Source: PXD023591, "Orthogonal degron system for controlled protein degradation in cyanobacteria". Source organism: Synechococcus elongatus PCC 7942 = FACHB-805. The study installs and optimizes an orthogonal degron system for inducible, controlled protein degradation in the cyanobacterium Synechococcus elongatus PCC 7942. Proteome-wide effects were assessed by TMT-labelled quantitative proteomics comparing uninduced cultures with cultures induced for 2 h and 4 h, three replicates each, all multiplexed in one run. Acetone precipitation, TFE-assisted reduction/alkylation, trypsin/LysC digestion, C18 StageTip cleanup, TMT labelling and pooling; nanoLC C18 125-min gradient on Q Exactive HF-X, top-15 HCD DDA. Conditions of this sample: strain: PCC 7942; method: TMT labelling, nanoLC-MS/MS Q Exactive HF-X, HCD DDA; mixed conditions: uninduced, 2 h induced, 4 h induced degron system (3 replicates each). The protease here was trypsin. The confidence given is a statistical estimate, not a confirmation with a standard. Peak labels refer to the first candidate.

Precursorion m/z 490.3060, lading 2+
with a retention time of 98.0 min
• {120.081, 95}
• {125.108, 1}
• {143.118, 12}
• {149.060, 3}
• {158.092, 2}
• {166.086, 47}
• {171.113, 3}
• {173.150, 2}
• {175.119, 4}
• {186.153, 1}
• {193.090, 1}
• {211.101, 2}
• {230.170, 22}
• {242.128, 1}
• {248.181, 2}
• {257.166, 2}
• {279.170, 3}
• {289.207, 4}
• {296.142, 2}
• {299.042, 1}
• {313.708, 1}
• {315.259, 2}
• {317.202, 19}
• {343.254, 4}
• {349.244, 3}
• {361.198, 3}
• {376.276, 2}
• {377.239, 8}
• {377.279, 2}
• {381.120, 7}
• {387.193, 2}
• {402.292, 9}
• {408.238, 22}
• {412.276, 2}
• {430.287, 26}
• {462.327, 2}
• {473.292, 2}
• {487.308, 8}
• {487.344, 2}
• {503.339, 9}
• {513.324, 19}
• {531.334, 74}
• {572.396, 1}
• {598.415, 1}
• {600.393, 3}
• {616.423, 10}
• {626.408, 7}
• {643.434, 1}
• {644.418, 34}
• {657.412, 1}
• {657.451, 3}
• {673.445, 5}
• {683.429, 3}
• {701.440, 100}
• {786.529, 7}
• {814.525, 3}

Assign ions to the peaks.
m/z 120.081: imm. F
m/z 143.118: internal-LG-CO
m/z 166.086: y1
m/z 171.113: internal-LG
m/z 230.170: intact tag
m/z 279.170: y2
m/z 289.207: a1
m/z 317.202: b1
m/z 402.292: a2
m/z 412.276: b2-H2O
m/z 430.287: b2
m/z 503.339: a3
m/z 513.324: b3-H2O
m/z 531.334: b3
m/z 616.423: a4
m/z 626.408: b4-H2O
m/z 644.418: b4
m/z 673.445: a5
m/z 683.429: b5-H2O
m/z 701.440: b5
m/z 786.529: a6
m/z 814.525: b6

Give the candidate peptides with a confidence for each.
[TMT6plex]-SLTLGLF (99%)

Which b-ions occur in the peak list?
b1, b2, b3, b4, b5 and b6.

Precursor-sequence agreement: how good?
The calculated m/z is 490.3049, so the error is +2.2 ppm.

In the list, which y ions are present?
y1 and y2.